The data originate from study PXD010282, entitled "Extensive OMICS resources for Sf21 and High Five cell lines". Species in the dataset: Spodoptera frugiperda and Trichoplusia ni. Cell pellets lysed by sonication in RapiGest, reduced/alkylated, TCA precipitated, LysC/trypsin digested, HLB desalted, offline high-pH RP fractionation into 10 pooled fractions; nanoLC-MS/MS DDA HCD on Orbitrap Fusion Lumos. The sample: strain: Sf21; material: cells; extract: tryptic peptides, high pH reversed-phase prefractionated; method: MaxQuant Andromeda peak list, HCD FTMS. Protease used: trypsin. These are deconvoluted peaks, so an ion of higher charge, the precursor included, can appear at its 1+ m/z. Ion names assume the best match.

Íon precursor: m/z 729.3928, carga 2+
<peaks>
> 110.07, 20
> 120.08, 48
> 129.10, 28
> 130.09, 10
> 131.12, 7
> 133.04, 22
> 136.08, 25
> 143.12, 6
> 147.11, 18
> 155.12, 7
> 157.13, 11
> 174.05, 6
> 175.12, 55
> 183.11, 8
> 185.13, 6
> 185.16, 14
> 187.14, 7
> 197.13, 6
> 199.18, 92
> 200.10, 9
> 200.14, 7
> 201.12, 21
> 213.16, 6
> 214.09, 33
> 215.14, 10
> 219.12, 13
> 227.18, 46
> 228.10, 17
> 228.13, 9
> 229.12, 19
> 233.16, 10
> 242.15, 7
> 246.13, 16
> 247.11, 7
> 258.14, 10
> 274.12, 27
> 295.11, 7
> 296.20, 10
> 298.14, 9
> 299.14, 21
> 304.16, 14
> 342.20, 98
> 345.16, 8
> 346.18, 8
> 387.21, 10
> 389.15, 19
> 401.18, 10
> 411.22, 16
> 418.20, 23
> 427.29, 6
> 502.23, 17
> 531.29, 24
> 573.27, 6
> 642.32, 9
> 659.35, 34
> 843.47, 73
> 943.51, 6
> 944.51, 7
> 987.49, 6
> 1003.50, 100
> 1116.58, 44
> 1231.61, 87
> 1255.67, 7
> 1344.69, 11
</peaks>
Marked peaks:
- 175.12: y1 +R
- 304.16: y2 +E
- 418.20: y3 +N
- 531.29: y4 +I
- 659.35: y5 +Q
- 843.47: y7 +LA
- 1003.50: y8 +C[Carbamidomethyl]
- 1116.58: y9 +L
- 1231.61: y10 +D
- 1344.69: y11 +L
- 227.18: b2 +IL
- 342.20: b3 +D
- 401.18: y3-NH3
- 642.32: y5-NH3
- 199.18: a2
- 157.13: int(LA-CO)
- 185.13: int(LA)
- 200.10: int(AQ)
- 200.14: int(IN-CO)
- 201.12: int(LD-CO)
- 228.13: int(IN)
- 229.12: int(LD)
- 242.15: int(QI)
- 246.13: int(LC[Carbamidomethyl]-CO)
- 274.12: int(LC[Carbamidomethyl])
- 345.16: int(C[Carbamidomethyl]LA)
- 387.21: int(LC[Carbamidomethyl]L)
- 389.15: int(DLC[Carbamidomethyl])
- 502.23: int(LDLC[Carbamidomethyl])
- 133.04: imm C(cam)
Sequence: ILDLC[Carbamidomethyl]LAQINER, 99%
Theoretical neutral mass: 1456.7708 Da; Mass error: +0.2 ppm; Bonds covered: 10 of 11; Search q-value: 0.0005; Precursor neutral mass: 1456.771 Da; Residues the ladder does not order: L6-A7